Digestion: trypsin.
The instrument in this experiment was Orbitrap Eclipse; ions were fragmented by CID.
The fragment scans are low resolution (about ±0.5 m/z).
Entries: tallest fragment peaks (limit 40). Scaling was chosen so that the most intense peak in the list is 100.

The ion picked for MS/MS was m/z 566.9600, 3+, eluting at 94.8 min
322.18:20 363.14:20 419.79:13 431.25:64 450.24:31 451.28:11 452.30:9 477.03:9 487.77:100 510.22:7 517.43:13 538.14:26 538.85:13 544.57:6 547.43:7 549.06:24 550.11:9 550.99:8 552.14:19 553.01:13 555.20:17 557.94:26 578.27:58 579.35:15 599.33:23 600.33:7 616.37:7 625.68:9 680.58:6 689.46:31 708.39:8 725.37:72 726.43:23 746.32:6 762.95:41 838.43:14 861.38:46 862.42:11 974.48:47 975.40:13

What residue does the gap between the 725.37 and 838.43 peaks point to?
The match is leucine or isoleucine (L/I): gap 113.06, residue mass 113.08.

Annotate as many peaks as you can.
[(322.18, "y2"), (363.14, "y5++"), (419.79, "y6++"), (431.25, "b4++"), (450.24, "y3"), (451.28, "y3 13C"), (487.77, "b5++"), (578.27, "y4"), (579.35, "y4 13C"), (599.33, "b2"), (600.33, "b2 13C"), (616.37, "b7-H2O++"), (625.68, "b7++"), (680.58, "b8-H2O++"), (689.46, "b8++"), (725.37, "y5"), (726.43, "y5 13C"), (746.32, "b3"), (762.95, "b9++"), (838.43, "y6"), (861.38, "b4"), (862.42, "b4 13C"), (974.48, "b5"), (975.40, "b5 13C")]

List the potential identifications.
(+304.21)-FM(+15.99)FDLFQQFR (prob. 0.99)

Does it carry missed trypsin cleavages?
No, none.